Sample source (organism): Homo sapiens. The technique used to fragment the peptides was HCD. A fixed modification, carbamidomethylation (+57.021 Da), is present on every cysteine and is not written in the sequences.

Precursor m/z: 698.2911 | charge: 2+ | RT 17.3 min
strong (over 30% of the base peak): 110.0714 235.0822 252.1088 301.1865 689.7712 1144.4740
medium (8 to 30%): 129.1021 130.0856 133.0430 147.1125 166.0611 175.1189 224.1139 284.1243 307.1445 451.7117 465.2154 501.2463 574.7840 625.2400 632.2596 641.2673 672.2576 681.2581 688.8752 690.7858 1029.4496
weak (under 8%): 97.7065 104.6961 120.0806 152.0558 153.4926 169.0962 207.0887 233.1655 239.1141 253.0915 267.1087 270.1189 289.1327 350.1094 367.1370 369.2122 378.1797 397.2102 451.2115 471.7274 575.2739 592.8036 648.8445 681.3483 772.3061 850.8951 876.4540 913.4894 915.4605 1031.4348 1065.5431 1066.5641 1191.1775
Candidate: NHN(deam)GSLFCSACK
Probability correct: 0.99
Lower-ranked matches: none found
Modifications: deamidation on N3 | Chemical formula: C56H86N18O20S2 | Monoisotopic mass: 1394.5707 Da | Matched intensity: 61% | Backbone bonds with an ion: 9 of 11 | Protein: Coronin-1B (CORO1B, Q9BR76) | Location: 185-196 | Order taken from the database: G4-L6
Labelled peaks: 110.0714 [immonium H], 120.0806 [immonium F], 129.1021 [y1-H2O], 130.0856 [y1-NH3], 133.0430 [immonium C(cam)], 147.1125 [y1], 224.1139 [a2], 235.0822 [b2-NH3], 252.1088 [b2], 253.0915 [int(HN(deam))], 289.1327 [y2-H2O], 307.1445 [y2], 350.1094 [b3-NH3], 367.1370 [b3], 378.1797 [y3], 465.2154 [y4], 625.2400 [y5], 632.2596 [y11-H2O²⁺], 641.2673 [y11²⁺], 689.7712 [p-NH3²⁺], 772.3061 [y6], 1029.4496 [y9], 1144.4740 [y10]